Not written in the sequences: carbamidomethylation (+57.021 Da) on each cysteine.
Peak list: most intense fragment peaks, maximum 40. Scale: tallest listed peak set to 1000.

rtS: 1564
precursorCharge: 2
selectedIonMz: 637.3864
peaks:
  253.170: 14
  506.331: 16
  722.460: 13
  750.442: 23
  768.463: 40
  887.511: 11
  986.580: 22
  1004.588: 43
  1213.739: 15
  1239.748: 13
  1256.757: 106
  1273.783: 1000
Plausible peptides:
1. IRVHPFHVLR, probable
Mods: none; Intensity explained: 90%; Observed mass: 1272.758 Da; Stretches of unproven order: I1-R2, V3-H4, P5-F6, L9-R10
Peak labels: 253.170: b2-17; 506.331: b4; 722.460: a6; 750.442: b6; 768.463: y6; 887.511: b7; 986.580: b8; 1004.588: y8; 1273.783: precursor

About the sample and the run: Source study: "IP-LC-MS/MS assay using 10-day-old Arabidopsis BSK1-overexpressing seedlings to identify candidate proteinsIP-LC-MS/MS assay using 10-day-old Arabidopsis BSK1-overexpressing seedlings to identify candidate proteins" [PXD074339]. The sample was obtained from Arabidopsis thaliana. Sample details: material: seedlings; time: 10 days; extract: anti-GFP immunoprecipitation. Peptides were produced with trypsin as the protease. Instrument: timsTOF Pro (fragmentation by CID).